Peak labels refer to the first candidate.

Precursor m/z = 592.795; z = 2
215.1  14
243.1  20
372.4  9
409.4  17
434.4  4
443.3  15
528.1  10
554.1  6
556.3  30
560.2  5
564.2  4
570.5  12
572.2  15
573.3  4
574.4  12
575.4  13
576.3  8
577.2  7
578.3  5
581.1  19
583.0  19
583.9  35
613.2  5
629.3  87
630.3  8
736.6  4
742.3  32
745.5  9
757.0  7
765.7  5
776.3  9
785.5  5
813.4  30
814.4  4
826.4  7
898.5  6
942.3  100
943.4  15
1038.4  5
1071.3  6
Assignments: {"y8": 942.3, "y5": 629.3, "precursor-H2O^2": 583.9, "y6": 742.3, "b5": 556.3, "y7": 813.4, "b2": 243.1, "y8 iso1": 943.4, "b4": 443.3, "y4": 572.2, "a2": 215.1, "b7": 776.3, "y5 iso1": 630.3, "b6": 613.2, "b9": 1038.4, "y4 iso1": 573.3, "y7 iso1": 814.4}
Candidates:
- LEEALGYFDK - 0.99
PTMs: none | Share of listed intensity explained: 68% | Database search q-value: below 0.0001 | Residues the ladder does not order: L1-E2, F8-D9

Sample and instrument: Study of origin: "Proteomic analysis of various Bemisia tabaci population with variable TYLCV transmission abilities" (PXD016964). Species sampled: Bemisia tabaci. Recorded for this sample: material: whole adult insects; medium: cotton seedlings. Digestion was done with trypsin. The measurements were made on LTQ Orbitrap Velos. Expect fragment mass errors of up to 0.5 m/z.